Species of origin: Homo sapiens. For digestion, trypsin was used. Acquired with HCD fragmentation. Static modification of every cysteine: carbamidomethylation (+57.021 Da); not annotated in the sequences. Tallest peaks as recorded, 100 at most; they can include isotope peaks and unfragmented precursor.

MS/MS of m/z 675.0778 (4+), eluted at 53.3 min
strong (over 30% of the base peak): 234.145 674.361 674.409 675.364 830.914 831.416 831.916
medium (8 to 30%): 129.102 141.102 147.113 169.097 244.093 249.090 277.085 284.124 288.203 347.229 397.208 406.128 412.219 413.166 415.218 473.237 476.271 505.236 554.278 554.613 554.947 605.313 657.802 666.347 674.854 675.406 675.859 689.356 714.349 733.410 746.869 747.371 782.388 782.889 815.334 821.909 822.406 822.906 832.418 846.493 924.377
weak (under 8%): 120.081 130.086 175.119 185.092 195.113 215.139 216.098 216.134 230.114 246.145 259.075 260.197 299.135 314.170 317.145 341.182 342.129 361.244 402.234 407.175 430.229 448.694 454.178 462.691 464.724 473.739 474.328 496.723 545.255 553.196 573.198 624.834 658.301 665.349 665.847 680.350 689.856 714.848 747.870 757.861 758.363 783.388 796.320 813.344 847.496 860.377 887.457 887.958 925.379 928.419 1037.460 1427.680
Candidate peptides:
#1 M[+15.9949]EEFKDQLPADECNKLKEEISK - 0.99
PTMs: oxidation on M1
Mass error: +5.5 ppm
Share of listed intensity explained: 62%
Bonds covered: 17 of 21
Species: Homo sapiens
Stretches of unproven order: M1-E2, K5-D6, C13-K15
Ion assignments:
120.08: immonium F
129.10: y1-H2O
130.09: y1-NH3
141.10: int. PA-CO
147.11: y1
169.10: int. PA
216.10: int. DQ-CO
216.13: y2-H2O
234.15: y2
244.09: int. DQ
249.09: a2
259.08: b2-H2O
277.09: b2
284.12: int. PAD
342.13: b3-CH4SO
347.23: y3
397.21: int. LPAD
406.13: b3
413.17: int. PADE
454.18: b7-NH3++
462.69: b7++
476.27: y4
553.20: b4
554.28: y14+++
554.61: y14+++ iso1
554.95: y14+++ iso2
573.20: int. PADEC
605.31: y5
624.83: y10++
680.35: y11-H2O++
689.36: y11++
689.86: y11++ iso1
733.41: y6
746.87: y12++
747.37: y12++ iso1
747.87: y12++ iso2
782.39: y13++
782.89: y13++ iso1
783.39: y13++ iso2
796.32: b6
821.91: y14-H2O++
822.41: y14-NH3++
822.91: y14-NH3++ iso1
830.91: y14++
831.42: y14++ iso1
831.92: y14++ iso2
832.42: y14++ iso3
846.49: y7
847.50: y7 iso1
860.38: b7-CH4SO
887.46: y15++
887.96: y15++ iso1
924.38: b7
925.38: b7 iso1
1037.46: b8